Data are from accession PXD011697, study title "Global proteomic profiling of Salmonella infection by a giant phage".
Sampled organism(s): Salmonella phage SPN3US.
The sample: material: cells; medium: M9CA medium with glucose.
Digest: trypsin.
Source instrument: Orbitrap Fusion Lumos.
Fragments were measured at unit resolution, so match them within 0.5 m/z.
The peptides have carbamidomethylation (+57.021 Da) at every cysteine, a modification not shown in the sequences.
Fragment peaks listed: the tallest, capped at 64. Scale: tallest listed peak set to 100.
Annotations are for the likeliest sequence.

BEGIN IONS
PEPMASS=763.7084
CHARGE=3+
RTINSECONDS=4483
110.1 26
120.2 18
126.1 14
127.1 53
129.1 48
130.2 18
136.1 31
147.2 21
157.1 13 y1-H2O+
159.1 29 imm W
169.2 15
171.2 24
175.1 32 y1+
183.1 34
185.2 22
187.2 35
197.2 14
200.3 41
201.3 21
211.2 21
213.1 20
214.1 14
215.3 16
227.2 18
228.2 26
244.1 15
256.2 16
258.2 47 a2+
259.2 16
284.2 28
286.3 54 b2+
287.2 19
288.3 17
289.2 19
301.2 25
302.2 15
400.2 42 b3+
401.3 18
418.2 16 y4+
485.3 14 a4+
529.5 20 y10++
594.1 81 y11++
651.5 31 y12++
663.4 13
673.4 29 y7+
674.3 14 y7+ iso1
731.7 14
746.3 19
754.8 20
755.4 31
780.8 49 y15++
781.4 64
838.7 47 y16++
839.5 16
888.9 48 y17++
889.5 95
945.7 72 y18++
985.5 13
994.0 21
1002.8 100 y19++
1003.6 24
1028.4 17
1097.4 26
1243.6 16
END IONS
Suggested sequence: VWNITDGSDDERIDAAIAATR
Chance of being right: 99%
Runners-up: -
Modified residues: none
Molecular formula: C96H153N29O36
Precursor mass error: +0.0 ppm
Bonds covered: 11 of 20
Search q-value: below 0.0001
Precursor neutral mass: 2288.103 Da